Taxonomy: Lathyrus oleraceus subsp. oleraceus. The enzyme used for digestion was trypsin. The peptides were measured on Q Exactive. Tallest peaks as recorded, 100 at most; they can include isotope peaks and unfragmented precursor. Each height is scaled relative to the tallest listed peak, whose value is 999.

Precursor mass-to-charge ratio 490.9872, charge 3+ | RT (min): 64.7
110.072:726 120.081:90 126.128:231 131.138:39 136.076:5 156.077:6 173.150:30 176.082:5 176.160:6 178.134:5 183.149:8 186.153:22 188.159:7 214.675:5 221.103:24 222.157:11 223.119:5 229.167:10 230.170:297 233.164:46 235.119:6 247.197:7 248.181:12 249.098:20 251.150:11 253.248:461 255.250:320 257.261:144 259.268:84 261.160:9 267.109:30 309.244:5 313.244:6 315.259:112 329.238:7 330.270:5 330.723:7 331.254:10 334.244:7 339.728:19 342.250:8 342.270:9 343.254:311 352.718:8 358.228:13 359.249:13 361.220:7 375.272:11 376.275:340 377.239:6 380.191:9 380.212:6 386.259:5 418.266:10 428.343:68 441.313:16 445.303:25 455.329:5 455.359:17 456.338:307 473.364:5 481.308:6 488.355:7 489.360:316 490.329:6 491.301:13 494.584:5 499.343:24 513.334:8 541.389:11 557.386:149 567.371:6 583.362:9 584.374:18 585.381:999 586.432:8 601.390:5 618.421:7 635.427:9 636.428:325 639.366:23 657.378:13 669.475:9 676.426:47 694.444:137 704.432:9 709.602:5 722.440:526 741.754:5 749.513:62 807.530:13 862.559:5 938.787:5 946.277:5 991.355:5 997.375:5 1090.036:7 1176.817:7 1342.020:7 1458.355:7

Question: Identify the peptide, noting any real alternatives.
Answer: (tmt)-LIEHLFLK(tmt) (0.99)

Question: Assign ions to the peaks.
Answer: 110.07 [imm. H] | 120.08 [imm. F] | 126.13 [reporter] | 131.14 [reporter] | 230.17 [tag ion] | 233.16 [internal LF-CO] | 249.10 [internal EH-H2O] | 251.15 [internal HL] | 261.16 [internal LF] | 267.11 [internal EH] | 315.26 [a1] | 343.25 [b1] | 352.72 [b4-H2O²⁺] | 359.25 [y1-NH3] | 376.28 [y1] | 380.19 [internal IEH] | 418.27 [b5²⁺] | 428.34 [a2] | 456.34 [b2] | 489.36 [y2] | 557.39 [a3] | 567.37 [b3-H2O] | 585.38 [b3] | 618.42 [y3-H2O] | 636.43 [y3] | 694.44 [a4] | 704.43 [b4-H2O] | 722.44 [b4] | 749.51 [y4]

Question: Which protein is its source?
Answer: Eukaryotic translation initiation factor isoform 4G-1 (KIW84_040287, A0A9D4X4U4, Pisum sativum), residues 666 to 673.

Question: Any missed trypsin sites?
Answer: None present.

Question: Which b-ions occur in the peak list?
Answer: b1, b2, b3, b4 and b5.